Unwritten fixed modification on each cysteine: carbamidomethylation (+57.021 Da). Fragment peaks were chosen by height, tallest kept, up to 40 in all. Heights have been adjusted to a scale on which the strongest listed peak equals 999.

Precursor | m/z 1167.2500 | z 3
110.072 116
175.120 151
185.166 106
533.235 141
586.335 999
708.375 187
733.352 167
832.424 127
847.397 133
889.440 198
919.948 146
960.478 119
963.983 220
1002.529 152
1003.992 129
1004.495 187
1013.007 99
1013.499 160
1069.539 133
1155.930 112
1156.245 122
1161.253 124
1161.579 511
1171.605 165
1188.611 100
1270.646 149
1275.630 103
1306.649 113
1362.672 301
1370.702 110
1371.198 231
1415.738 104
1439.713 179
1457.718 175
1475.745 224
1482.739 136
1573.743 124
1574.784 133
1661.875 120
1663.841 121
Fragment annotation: y1 +R at 175.120, y5 at 586.335, y8 +STD at 889.440, y9 +L at 1002.529, y10 +W at 1188.611, y11 +S at 1275.630, y12 +S at 1362.672, y13 +I at 1475.745, y15 +SV at 1661.875, y17^2 +HQ at 963.983, y23^2 at 1270.646, y25^2 +SI at 1370.702, y27^2 +SH at 1482.739, b8 at 847.397, b9 +I at 960.478, b15 at 1573.743, b17^2 +HQ at 919.948, b19^2 +SV at 1013.007, b20^2 +I at 1069.539, b27^2 at 1457.718, b19-H2O^2 at 1003.992, b19-NH3^2 at 1004.495, prec-H2O^3 at 1161.253, prec-NH3^3 at 1161.579, immonium H at 110.072, y25^2 13C at 1371.198
Shortlist:
* SSTFLSHSISNQANVHQSVISSWLSTDPAKDR | 0.90
Error: +4.4 ppm
Intensity explained: 73%
Bond coverage: 14 of 31
Source protein: Nucleoporin Nup43 (NUP43, Q8NFH3)
Species: Homo sapiens
Residues whose order the peaks leave open: S1-L5, S6-H7, S10-V15, H16-Q17, S18-V19, S25-D27, P28-D31

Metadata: The analysed material came from Homo sapiens. Digested with trypsin. Fragmentation mode: HCD.